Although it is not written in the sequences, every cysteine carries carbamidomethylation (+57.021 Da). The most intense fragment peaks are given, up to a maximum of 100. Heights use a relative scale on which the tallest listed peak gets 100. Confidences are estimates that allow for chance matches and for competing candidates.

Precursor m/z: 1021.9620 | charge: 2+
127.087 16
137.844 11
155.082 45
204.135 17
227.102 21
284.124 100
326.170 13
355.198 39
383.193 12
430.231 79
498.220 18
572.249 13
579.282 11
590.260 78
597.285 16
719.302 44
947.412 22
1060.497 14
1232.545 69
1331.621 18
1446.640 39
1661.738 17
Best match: GPEVDVDVGDIDIECPEGK 99%
Theoretical neutral mass: 2041.9150 Da
Precursor mass error: -2.7 ppm
Stretches of unproven order: G1-P2, G9-D10, D12-I13, P16-E17, G18-K19
Labelled peaks: y2 = 204.14, y4 = 430.23, y5 = 590.26, y6 = 719.30, y8 = 947.41, y9 = 1060.50, y11 = 1232.55, y12 = 1331.62, y13 = 1446.64, b2 = 155.08, b3 = 284.12, b4 = 383.19, b5 = 498.22, b6 = 597.29, y5-18 = 572.25, b6-18 = 579.28, a2 = 127.09, a4 = 355.20, int PE = 227.10, int PEV = 326.17

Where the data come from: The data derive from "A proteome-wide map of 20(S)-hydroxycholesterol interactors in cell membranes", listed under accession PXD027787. Origin (species): Mus musculus. Biotinylated probe pulldowns from NIH3T3 cell lysates; on-bead reduction, alkylation and trypsin digestion; C18 stage-tip desalting; TMT6/TMT10 labelling or label-free; Orbitrap Eclipse with real-time search and Q Exactive HF. Sample details: strain: NIH3T3; material: cell lysate; extract: biotinylated 20(S)-hydroxycholesterol probe pulldown. Enzyme: trypsin. Which fragmentation method? HCD.